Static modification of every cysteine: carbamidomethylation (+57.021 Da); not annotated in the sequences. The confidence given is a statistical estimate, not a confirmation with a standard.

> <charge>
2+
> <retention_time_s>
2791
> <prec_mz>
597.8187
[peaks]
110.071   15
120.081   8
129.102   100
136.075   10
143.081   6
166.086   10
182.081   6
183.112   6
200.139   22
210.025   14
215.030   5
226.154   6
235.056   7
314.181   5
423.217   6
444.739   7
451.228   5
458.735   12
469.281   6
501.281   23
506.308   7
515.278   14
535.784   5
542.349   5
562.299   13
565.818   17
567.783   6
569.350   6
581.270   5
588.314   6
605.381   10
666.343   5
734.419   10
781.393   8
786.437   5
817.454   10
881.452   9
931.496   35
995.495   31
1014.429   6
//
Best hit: AKNM[Oxidation]EVRAIF
Posterior probability: 0.99
Modified residues: oxidation on M4; Precursor error: +0.1 ppm; Backbone bonds with an ion: 9 of 9; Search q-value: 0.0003; Protein match: 2',3'-cyclic-nucleotide 3'-phosphodiesterase (CNP, P09543); Position in protein: 385-394; Taxon: Homo sapiens; Neutral mass: 1193.623 Da; Residues whose order the peaks leave open: none
Annotated peaks:
166.086 y_1
506.308 y_4
605.381 y_5
734.419 y_6
881.452 y_7
995.495 y_8
562.299 y_9++
200.139 b_2
314.181 b_3
423.217 b_7++
458.735 b_8++
515.278 b_9++
817.454 y_7-CH4SO
931.496 y_8-CH4SO
183.112 b_2-NH3
565.818 precursor-CH4SO++
120.081 immonium F

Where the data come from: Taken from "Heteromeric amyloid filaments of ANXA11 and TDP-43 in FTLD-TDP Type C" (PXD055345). The sample was prepared from Homo sapiens. The sample was digested using chymotrypsin. Tandem mass spectra were obtained on Q Exactive Plus by means of HCD fragmentation.